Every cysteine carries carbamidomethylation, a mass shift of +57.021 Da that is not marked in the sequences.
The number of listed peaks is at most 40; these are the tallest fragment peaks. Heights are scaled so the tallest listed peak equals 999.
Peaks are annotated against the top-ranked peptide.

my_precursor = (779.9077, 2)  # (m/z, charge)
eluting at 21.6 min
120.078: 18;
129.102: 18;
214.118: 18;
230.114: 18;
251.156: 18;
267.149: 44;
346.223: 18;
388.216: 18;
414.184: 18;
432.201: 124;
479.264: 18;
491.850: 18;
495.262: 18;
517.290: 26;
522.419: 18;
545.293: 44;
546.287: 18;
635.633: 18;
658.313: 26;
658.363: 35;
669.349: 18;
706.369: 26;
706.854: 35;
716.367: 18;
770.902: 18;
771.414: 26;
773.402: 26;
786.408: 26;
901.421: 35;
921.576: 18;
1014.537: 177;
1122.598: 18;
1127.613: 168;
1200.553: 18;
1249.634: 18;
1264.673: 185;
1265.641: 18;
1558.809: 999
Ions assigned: 1558.809 = parent, 1264.673 = y11, 1014.537 = y9, 1127.613 = y10, 432.201 = b3, 267.149 = a2, 545.293 = b4, 658.363 = b5, 706.854 = b12 2+, 517.290 = a4, 658.313 = y6, 706.369 = y12 2+, 773.402 = b6, 786.408 = y7, 120.078 = immonium F, 129.102 = y1-H2O, 414.184 = b3-H2O, 479.264 = internal-HLLD, 495.262 = y5, 770.902 = parent-H2O 2+, 1249.634 = b11
Best match: FFHLLDKYGAGYK
Conf.: 99%
Alternatives: none found
Theoretical neutral mass: 1557.7980 Da
Mass error: +1.8 ppm
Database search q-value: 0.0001
Measured neutral mass: 1557.801 Da
Residues whose order the peaks leave open: G9-G11

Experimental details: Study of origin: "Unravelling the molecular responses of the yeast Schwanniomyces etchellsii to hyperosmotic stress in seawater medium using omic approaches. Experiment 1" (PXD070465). For digestion, trypsin was used. Instrument | TripleTOF 6600+.